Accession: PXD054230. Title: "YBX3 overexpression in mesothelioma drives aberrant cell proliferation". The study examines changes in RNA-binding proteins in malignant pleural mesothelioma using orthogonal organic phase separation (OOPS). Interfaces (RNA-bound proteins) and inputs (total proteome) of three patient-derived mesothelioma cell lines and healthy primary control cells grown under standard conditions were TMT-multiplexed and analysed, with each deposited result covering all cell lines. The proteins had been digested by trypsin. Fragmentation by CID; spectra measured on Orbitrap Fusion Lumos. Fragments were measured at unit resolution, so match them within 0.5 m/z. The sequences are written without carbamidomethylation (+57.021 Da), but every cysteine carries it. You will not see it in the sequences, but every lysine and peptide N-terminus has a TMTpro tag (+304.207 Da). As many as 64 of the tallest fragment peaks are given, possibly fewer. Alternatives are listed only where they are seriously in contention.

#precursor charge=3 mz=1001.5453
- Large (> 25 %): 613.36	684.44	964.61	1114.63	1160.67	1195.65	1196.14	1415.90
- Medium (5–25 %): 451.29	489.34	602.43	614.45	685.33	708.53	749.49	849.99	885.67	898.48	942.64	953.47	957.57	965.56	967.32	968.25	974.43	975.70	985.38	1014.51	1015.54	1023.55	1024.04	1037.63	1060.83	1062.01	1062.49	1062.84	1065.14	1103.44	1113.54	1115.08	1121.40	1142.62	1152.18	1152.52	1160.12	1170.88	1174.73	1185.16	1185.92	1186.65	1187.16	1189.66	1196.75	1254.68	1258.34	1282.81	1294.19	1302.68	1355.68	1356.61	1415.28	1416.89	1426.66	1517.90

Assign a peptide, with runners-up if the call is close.
AILFSQPLQITDTQQGCIAPVELR 0.99

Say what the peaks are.
489.34 [b2], 602.43 [b3], 613.36 [y5], 614.45 [y5 isotope], 684.44 [y6], 685.33 [y6 isotope], 749.49 [b4], 957.57 [y8], 964.61 [b6], 965.56 [b6 isotope], 1014.51 [y9], 1015.54 [y9 isotope], 1023.55 [b16^2+], 1142.62 [y10], 1160.12 [b18^2+], 1174.73 [b8], 1186.65 [b19-H2O^2+], 1195.65 [b19^2+], 1294.19 [b21^2+], 1302.68 [b9], 1415.90 [b10], 1416.89 [b10 isotope]

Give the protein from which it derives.
NHL repeat-containing protein 2 (NHLRC2, Q8NBF2), residues 700 to 723.